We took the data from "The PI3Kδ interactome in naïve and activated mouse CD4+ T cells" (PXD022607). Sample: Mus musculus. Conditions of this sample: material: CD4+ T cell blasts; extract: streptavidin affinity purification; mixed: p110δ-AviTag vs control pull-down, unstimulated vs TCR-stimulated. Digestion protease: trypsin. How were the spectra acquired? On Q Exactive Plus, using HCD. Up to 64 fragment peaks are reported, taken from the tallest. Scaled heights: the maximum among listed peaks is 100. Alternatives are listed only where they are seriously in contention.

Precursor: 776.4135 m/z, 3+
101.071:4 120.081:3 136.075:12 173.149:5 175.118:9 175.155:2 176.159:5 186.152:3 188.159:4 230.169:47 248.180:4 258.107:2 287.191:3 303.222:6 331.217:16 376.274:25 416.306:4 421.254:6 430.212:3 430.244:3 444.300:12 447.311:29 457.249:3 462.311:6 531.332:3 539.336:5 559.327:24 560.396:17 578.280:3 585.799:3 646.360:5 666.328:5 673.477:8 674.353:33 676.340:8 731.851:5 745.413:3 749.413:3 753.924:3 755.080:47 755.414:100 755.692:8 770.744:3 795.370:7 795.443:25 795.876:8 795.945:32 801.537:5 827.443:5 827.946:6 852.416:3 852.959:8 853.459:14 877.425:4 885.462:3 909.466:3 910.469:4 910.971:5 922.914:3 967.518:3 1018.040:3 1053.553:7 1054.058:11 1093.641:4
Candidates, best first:
#1 [TMT6plex]-TLN[Deamidated]DM[Oxidation]RQEYEQLIAK[TMT6plex], near certain, 99%
Modifications: a TMT 6/10/11-plex tag on the N-terminus, deamidation on N3, oxidation on M5 and a TMT 6/10/11-plex tag on K15 | Monoisotopic mass: 2326.2244 Da | Precursor mass error: -2.5 ppm | Explained intensity: 72% | Protein: Keratin, type I cytoskeletal 9 (KRT9, P35527) | Measured neutral mass: 2326.219 Da | Stretches of unproven order: R6-E8, Y9-E10
Annotation:
| m/z | ion |
|---|---|
| 376.274 | y1 +K[TMT6plex] |
| 447.311 | y2 +A |
| 560.396 | y3 +I |
| 673.477 | y4 +L |
| 801.537 | y5 +Q |
| 1093.641 | y7 +YE |
| 753.924 | y10^2+ +RQE |
| 827.443 | y11^2+ +M[Oxidation] |
| 331.217 | b1 +[TMT6plex]-T |
| 444.300 | b2 +L |
| 559.327 | b3 +N[Deamidated] |
| 674.353 | b4 +D |
| 745.413 | y10-NH3^2+ |
| 795.443 | y11-CH4SO^2+ |
| 303.222 | a1 |
| 416.306 | a2 |
| 531.332 | a3 |
| 646.360 | a4 |
| 755.080 | precursor-CH4SO^3+ |
| 770.744 | precursor-NH3^3+ |
| 101.071 | Imm-Q |
| 136.075 | Imm-Y |
| 230.169 | whole tag |
| 755.414 | precursor-CH4SO^3+ M+1 |
| 795.945 | y11-CH4SO^2+ M+1 |
| 827.946 | y11^2+ M+1 |